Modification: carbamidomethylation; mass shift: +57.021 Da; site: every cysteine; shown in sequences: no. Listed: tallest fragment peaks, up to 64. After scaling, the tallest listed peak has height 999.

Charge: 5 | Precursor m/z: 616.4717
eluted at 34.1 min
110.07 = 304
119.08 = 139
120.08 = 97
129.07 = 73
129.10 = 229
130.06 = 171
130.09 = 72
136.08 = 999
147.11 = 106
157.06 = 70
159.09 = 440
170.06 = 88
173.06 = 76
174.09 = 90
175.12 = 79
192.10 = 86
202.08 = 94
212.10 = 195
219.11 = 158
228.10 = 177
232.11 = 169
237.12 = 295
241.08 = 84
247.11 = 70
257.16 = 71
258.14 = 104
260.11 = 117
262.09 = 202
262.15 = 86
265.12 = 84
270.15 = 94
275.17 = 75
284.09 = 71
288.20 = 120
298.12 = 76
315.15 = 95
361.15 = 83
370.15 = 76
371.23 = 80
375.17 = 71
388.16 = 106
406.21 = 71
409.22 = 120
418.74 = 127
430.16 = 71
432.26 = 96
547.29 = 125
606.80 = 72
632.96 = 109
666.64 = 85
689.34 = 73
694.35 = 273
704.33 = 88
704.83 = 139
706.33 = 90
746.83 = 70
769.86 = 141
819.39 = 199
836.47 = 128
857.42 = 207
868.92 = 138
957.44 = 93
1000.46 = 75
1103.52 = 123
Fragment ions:
m/z 110.07: immonium H
m/z 129.10: y1-H2O
m/z 130.09: y1-NH3
m/z 136.08: immonium Y
m/z 147.11: y1
m/z 159.09: immonium W
m/z 174.09: a2
m/z 202.08: b2
m/z 257.16: y2-H2O
m/z 258.14: y2-NH3
m/z 270.15: y4(2+)
m/z 275.17: y2
m/z 361.15: TCV internal
m/z 370.15: b3-H2O
m/z 388.16: b3
m/z 430.16: QEGD internal
m/z 547.29: y9-H2O(2+)
m/z 632.96: y15(3+)
m/z 666.64: y16(3+)
m/z 769.86: y12(2+)
m/z 819.39: y13(2+)
m/z 868.92: y14(2+)
Possible sequences:
1. NSWQEGDTYTCVVM(ox)HE(me)ALHNHYTQK	very low
Observed mass: 3077.322 Da

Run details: The proteins had been digested by trypsin. The instrument was Q Exactive.